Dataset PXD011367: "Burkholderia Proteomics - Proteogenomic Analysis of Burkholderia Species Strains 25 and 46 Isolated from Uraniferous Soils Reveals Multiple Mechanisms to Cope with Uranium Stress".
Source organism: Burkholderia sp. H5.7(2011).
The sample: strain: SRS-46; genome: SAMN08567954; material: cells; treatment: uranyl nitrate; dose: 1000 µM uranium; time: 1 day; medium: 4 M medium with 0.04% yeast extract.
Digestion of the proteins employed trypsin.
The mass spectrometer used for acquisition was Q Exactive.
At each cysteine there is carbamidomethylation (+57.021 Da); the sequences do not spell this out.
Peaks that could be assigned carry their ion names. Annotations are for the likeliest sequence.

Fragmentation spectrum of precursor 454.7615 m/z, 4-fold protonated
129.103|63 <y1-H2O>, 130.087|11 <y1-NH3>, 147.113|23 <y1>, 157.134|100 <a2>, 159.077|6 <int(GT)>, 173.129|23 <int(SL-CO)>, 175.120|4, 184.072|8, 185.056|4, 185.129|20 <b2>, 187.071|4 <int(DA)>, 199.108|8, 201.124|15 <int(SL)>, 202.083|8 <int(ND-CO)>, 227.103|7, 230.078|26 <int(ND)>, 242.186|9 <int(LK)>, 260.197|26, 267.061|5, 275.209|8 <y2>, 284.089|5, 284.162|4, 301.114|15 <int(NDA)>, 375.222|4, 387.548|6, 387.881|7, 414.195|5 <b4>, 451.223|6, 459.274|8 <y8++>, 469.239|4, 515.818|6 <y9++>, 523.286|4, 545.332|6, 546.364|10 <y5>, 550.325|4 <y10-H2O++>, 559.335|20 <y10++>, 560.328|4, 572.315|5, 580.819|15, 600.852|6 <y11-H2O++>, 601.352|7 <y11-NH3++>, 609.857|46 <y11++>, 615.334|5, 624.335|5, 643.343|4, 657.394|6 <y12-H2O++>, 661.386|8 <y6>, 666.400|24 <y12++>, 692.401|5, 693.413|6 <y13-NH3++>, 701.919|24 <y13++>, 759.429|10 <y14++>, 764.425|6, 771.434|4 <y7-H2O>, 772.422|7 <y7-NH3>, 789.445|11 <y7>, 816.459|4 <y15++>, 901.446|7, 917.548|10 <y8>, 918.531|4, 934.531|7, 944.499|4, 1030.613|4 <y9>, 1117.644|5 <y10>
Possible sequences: {"AINDALTSLKQDGTLKK": "99%"}
Modified residues: none
Formula: C78H138N22O27
Error: +3.7 ppm
Explained intensity: 76%
Backbone bonds with an ion: 13 of 16
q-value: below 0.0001
Stretches of unproven order: A1-I2, G13-L15